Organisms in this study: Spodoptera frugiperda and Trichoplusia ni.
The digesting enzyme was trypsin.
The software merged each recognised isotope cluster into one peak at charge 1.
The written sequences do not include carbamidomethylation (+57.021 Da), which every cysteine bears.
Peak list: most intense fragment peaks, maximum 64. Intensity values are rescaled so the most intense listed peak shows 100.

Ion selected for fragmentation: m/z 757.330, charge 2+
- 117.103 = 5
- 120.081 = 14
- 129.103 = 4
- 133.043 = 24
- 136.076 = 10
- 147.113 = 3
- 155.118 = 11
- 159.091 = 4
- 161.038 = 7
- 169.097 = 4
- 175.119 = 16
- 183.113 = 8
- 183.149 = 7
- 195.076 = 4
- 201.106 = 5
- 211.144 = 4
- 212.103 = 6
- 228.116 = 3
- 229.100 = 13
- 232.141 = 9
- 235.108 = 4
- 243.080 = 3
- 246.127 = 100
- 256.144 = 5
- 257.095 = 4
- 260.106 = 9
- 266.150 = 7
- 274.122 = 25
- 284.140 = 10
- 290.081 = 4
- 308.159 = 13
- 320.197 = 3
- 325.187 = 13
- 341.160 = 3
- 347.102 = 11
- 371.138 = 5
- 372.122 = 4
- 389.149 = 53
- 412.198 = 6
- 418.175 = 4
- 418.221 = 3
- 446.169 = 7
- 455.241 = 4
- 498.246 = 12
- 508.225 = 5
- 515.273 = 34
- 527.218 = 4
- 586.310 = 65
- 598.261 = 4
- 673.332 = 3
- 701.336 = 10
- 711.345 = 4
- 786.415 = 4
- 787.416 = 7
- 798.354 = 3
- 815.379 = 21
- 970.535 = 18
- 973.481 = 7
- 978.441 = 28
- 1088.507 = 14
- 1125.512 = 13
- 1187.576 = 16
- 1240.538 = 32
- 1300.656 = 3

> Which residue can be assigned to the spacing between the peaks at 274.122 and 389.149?
The residue mass of aspartate (D) is 115.027, which matches the gap of 115.027.

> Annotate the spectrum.
  246.127 a2
  586.310 y5
  389.149 b3
  515.273 y4
  1240.538 y10
  978.441 y8
  274.122 b2
  133.043 a1
  815.379 y7
  175.119 y1
  120.081 imm F
  1125.512 y9
  498.246 y4-NH3
  284.140 internal-PW
  136.076 imm Y
  701.336 y6
  232.141 y2
  412.198 internal-APWG
  256.144 internal-PW-CO
  371.138 b3-H2O
  159.091 imm W
  169.097 internal-AP
  798.354 y7-NH3
  418.221 y3
  341.160 internal-PWG

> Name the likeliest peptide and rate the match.
CLDFYNDAPWGR (prob. 99%)

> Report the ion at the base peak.
The m/z 246.127 peak is a2, meaning the first 2 residues (CL), charge 1+, minus CO.